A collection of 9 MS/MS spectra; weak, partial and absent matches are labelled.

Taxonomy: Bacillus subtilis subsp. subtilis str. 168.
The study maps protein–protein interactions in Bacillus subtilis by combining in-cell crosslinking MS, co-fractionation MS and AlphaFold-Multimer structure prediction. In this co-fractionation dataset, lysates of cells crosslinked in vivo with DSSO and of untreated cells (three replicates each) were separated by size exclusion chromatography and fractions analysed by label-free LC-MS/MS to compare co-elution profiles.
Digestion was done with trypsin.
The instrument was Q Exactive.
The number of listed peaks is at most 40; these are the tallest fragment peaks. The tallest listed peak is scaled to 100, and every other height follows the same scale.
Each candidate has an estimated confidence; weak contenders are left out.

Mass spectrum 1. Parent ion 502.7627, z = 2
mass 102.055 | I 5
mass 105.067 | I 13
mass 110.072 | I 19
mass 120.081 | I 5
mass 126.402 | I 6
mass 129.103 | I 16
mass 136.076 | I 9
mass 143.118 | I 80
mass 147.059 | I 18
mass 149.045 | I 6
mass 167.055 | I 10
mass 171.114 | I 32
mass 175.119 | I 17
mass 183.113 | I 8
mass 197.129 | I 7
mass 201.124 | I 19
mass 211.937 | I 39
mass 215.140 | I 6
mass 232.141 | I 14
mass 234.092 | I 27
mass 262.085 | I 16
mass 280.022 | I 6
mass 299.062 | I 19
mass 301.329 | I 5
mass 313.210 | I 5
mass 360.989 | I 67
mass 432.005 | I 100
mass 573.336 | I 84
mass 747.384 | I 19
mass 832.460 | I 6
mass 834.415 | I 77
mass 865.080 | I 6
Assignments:
175.119  y_1
573.336  y_5
747.384  y_6
834.415  y_7
171.114  b_2
143.118  a_2
197.129  int. LT-18
215.140  int. LT
234.092  int. SC[+71.0371]-28
262.085  int. SC[+71.0371]
Shortlist:
- AVSC[+71.0371]PLTSR - 90%

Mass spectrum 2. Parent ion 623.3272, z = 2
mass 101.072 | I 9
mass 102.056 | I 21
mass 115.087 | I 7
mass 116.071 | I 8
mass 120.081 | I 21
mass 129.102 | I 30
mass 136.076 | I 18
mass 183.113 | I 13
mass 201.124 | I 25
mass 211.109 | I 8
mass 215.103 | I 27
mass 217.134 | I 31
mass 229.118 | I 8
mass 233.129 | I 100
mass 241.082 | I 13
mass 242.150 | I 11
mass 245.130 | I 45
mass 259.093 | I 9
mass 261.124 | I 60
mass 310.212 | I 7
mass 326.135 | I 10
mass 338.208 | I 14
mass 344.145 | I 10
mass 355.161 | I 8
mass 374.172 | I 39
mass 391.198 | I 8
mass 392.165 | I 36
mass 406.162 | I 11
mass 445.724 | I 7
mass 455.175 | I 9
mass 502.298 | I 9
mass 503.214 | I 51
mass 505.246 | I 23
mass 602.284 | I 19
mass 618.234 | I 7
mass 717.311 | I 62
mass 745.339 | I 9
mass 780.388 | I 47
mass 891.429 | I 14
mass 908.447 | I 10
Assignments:
502.298  y_4
780.388  y_6
908.447  y_7
338.208  b_3
891.429  y_7-17
445.724  y_7-18^2
310.212  a_3
101.072  immonium Q
136.076  immonium Y
Shortlist:
- (pyro)-QLLQYDDVLR - 90%
Modifications: cyclisation to pyroglutamate on the N-terminus; Theoretical neutral mass: 1244.6401 Da

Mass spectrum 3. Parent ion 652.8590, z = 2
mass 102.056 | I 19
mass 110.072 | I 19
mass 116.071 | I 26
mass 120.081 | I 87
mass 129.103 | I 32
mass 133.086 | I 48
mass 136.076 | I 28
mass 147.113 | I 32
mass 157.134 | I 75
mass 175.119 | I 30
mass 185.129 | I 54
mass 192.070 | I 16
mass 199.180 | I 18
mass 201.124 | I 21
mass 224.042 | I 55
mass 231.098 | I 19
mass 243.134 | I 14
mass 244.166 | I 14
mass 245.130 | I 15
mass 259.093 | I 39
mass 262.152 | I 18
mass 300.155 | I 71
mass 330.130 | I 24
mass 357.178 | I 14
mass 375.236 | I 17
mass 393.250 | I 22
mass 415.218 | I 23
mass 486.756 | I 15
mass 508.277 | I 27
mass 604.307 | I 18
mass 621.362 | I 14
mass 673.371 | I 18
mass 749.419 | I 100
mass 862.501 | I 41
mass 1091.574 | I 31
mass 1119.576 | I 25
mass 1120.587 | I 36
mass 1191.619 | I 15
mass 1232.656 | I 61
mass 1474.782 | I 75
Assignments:
147.113  y_1
393.250  y_3
1120.587  y_10
1191.619  y_11
185.129  b_2
300.155  b_3
129.103  y_1-18
375.236  y_3-18
157.134  a_2
102.056  immonium E
120.081  immonium F
Shortlist:
- LADELGALEFVK - 90%
Modifications: none; Theoretical neutral mass: 1303.7024 Da

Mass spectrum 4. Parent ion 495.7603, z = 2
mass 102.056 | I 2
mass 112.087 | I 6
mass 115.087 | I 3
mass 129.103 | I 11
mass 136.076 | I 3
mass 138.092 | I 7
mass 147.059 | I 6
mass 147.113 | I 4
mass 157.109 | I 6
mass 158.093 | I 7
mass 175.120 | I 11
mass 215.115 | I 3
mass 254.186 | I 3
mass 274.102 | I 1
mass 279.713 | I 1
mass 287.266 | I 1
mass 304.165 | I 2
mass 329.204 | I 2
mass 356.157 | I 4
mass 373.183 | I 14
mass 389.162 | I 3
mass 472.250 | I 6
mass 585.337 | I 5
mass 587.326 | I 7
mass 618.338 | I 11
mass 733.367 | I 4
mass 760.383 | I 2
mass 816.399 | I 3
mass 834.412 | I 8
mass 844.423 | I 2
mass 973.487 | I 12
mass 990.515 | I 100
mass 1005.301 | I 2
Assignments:
175.120  y_1
618.338  y_5
733.367  y_6
834.412  y_7
373.183  b_3
472.250  b_4
585.337  b_5
816.399  b_7
157.109  y_1-18
158.093  y_1-17
215.115  y_2-17
389.162  y_3-17
356.157  b_3-17
990.515  p
112.087  immonium R-17
Shortlist:
- RTDVLC[+71.0371]GR - 90%

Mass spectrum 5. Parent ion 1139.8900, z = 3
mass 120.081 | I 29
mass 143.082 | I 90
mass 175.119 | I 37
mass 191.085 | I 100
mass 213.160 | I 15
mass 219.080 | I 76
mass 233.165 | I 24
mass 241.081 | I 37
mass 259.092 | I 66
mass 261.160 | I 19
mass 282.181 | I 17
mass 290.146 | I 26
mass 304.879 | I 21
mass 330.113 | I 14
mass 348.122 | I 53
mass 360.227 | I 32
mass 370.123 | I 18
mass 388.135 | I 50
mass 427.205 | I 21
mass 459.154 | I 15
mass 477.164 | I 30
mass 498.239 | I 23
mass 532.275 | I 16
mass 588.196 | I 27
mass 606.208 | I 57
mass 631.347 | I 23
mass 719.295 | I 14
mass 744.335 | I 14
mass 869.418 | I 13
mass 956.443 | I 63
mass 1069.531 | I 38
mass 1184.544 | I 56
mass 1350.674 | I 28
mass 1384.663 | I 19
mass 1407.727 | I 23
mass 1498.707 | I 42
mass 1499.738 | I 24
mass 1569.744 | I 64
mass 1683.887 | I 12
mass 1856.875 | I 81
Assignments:
175.119  y_1
290.146  y_2
427.205  y_3
498.239  y_4
869.418  y_7
956.443  y_8
1069.531  y_9
1184.544  y_10
1384.663  y_12
1498.707  y_13
1569.744  y_14
1856.875  y_16
219.080  b_2
348.122  b_3
477.164  b_4
606.208  b_5
719.295  b_6
330.113  b_3-18
459.154  b_4-18
588.196  b_5-18
191.085  a_2
213.160  int. VL
233.165  int. LF-28
241.081  int. EE-18
259.092  int. EE
261.160  int. LF
360.227  int. VLF
370.123  int. EEE-18
388.135  int. EEE
120.081  immonium F
Shortlist:
- SMEEEIGDVLFVLVC[+71.0371]LANSLDISLEEAHDR - 45%
- SMEEELGDVLFVLVC[+71.0371]LANSLDISLEEAHDR - 45%

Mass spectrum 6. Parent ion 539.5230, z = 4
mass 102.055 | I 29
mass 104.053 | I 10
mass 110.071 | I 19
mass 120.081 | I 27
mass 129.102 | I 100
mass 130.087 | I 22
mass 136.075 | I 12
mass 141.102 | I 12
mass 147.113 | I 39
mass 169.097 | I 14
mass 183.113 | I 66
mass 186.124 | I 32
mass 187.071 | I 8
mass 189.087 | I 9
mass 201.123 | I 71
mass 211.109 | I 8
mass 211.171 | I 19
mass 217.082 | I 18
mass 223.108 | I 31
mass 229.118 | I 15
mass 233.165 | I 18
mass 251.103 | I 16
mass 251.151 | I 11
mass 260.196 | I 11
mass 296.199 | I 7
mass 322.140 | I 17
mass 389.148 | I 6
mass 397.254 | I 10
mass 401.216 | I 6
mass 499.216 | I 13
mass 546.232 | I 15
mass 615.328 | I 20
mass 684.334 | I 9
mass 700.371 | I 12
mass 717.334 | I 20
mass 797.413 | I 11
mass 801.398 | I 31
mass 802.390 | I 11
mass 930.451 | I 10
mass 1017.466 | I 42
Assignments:
147.113  y_1
260.196  y_2
397.254  y_3
615.328  y_5
801.398  y_7
1017.466  y_9
229.118  b_2
129.102  y_1-18
130.087  y_1-17
211.109  b_2-18
102.055  a_1
201.123  a_2
499.216  int. PANTD
104.053  immonium M
110.071  immonium H
Shortlist:
- EVIGKPANTDISEGESMHLK - 90%
Modifications: none; Theoretical neutral mass: 2154.0627 Da

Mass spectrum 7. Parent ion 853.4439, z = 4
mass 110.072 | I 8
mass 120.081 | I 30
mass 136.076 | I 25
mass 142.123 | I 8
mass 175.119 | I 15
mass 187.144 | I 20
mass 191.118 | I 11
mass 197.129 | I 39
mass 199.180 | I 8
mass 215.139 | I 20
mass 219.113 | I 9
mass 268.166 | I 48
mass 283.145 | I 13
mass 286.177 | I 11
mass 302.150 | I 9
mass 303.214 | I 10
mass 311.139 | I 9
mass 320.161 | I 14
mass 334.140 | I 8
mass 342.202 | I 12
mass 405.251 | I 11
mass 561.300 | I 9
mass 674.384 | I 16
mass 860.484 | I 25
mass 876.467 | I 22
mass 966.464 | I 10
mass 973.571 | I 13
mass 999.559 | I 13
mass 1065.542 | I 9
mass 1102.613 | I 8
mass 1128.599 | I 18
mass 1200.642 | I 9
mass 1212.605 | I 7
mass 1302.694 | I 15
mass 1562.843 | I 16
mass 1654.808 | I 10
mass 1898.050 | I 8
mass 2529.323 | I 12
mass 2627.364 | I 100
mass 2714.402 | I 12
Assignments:
175.119  y_1
303.214  y_2
561.300  y_4
674.384  y_5
860.484  y_7
973.571  y_8
1102.613  y_9
1302.694  y_11
1562.843  y_13
1898.050  y_16
2627.364  y_23
876.467  y_23^3
2714.402  y_24
215.139  b_2
286.177  b_3
197.129  b_2-18
268.166  b_3-18
187.144  a_2
191.118  int. AF-28
219.113  int. AF
283.145  int. FY-28
302.150  int. PGF
311.139  int. FY
320.161  int. TAF
334.140  int. FAD
342.202  int. EIV
110.072  immonium H
120.081  immonium F
136.076  immonium Y
Shortlist:
- ITAFYTSPGFADEIVHVFLAEELSVLEEKR - 90%
Modifications: none; Theoretical neutral mass: 3409.7446 Da

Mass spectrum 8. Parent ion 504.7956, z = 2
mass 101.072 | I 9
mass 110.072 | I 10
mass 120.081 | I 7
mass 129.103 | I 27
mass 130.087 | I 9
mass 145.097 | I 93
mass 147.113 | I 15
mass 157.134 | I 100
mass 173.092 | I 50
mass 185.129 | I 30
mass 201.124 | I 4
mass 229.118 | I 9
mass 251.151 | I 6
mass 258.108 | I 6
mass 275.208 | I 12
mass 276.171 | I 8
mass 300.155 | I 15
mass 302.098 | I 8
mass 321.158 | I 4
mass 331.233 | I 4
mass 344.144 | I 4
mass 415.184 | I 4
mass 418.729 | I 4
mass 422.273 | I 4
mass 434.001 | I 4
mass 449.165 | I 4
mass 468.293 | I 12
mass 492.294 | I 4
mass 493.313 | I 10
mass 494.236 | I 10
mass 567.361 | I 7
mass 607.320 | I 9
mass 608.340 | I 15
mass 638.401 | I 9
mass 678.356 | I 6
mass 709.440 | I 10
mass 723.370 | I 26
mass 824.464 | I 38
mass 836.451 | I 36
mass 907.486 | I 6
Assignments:
147.113  y_1
331.233  y_3
468.293  y_4
567.361  y_5
638.401  y_6
709.440  y_7
824.464  y_8
185.129  b_2
300.155  b_3
678.356  b_7
129.103  y_1-18
130.087  y_1-17
201.124  y_2-17
157.134  a_2
229.118  int. LD
251.151  int. HL
258.108  int. DAA
110.072  immonium H
Shortlist:
- ALDAAVHLAK - 99%
Modifications: none; Theoretical neutral mass: 1007.5764 Da

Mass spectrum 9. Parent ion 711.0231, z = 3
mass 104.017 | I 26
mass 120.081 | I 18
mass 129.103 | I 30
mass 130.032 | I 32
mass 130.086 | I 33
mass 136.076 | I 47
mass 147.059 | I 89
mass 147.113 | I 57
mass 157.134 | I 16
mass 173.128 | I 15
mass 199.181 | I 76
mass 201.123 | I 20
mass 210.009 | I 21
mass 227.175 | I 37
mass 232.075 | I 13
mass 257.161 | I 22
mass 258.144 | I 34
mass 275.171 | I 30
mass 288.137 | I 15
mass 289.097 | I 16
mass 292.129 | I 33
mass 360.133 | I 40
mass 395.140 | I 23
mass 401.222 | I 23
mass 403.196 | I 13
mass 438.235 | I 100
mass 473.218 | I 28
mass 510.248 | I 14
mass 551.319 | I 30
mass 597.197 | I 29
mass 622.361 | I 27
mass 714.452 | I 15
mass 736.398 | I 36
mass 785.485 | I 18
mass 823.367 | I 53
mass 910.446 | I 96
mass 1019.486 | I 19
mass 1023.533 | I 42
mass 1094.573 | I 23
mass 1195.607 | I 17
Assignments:
147.113  y_1
275.171  y_2
438.235  y_3
551.319  y_4
622.361  y_5
736.398  y_6
910.446  y_7
1023.533  y_8
1094.573  y_9
1195.607  y_10
227.175  b_2
401.222  b_3
823.367  b_7
129.103  y_1-18
130.086  y_1-17
257.161  y_2-18
258.144  y_2-17
1019.486  b_9-18
199.181  a_2
232.075  int. C[+71.0371]G
288.137  int. LC[+71.0371]
289.097  int. C[+71.0371]N
292.129  int. YQ
360.133  int. C[+71.0371]NA
395.140  int. C[+71.0371]GY
473.218  int. ALC[+71.0371]N
136.076  immonium Y
Shortlist:
- ILC[+71.0371]GYSDITALC[+71.0371]NAIYQK - 90%